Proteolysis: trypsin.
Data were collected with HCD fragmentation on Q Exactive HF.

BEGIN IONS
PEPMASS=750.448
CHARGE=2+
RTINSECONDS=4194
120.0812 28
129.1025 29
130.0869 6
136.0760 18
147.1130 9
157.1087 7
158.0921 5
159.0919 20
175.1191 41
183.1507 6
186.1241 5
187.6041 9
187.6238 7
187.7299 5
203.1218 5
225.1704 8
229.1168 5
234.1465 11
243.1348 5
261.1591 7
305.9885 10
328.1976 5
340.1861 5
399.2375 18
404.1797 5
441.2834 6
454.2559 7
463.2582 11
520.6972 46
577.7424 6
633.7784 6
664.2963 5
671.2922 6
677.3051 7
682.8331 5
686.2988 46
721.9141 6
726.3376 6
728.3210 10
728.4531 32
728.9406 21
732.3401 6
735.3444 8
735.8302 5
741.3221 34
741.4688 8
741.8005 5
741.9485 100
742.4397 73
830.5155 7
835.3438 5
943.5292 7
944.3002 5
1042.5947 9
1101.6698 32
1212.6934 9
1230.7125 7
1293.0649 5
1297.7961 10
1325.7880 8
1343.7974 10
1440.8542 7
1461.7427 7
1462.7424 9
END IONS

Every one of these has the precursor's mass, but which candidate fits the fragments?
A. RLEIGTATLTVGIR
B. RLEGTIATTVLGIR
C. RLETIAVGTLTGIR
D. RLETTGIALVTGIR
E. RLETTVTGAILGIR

B, which is RLEGTIATTVLGIR.

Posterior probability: 99%
Ions assigned:
mz,ion
175.1191,y1
830.5155,y8
1101.6698,y11
1230.7125,y12
1343.7974,y13
399.2375,b3
943.5292,b9
1042.5947,b10
1212.6934,b12
1325.7880,b13
157.1087,y1-H2O
158.0921,y1-NH3
328.1976,y3-NH3
441.2834,y4-NH3
741.4688,y7-H2O
463.2582,b9-H2O++
1297.7961,a13
243.1348,internal LE